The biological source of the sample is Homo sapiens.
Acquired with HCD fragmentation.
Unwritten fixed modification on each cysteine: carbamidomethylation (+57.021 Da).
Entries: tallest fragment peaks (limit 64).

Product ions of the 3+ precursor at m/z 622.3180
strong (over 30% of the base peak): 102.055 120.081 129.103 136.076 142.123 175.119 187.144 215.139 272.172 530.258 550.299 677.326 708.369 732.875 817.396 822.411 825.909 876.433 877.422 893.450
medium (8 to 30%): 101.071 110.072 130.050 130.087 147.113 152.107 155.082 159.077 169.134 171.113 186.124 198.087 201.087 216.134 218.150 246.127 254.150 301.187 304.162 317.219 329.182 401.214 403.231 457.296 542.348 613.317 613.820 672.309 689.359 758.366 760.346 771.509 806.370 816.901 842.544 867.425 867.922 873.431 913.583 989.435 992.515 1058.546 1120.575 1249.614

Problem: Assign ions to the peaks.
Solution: 876.433 -> y16++; 187.144 -> a2+; 825.909 -> y15++; 215.139 -> b2+; 822.411 -> y7+; 893.450 -> y8+; 175.119 -> y1+; 550.299 -> y4+; 102.055 -> E immonium; 708.369 -> y6+; 120.081 -> F immonium; 732.875 -> y13++; 817.396 -> y15-NH3++; 1249.614 -> y11+; 216.134 -> int SK; 1120.575 -> y10+; 403.231 -> y3+; 992.515 -> y9+; 873.431 -> b8+; 304.162 -> y2+; 867.922 -> y16-NH3++; 101.071 -> Q immonium; 254.150 -> b3-H2O+; 867.425 -> y16-H2O++; 159.077 -> int TG; 689.359 -> y12++; 816.901 -> y15-H2O++; 171.113 -> int VA

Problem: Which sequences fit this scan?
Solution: ITGESKEQVANSAFVER
Chance of being right: 0.99
Not ruled out: none found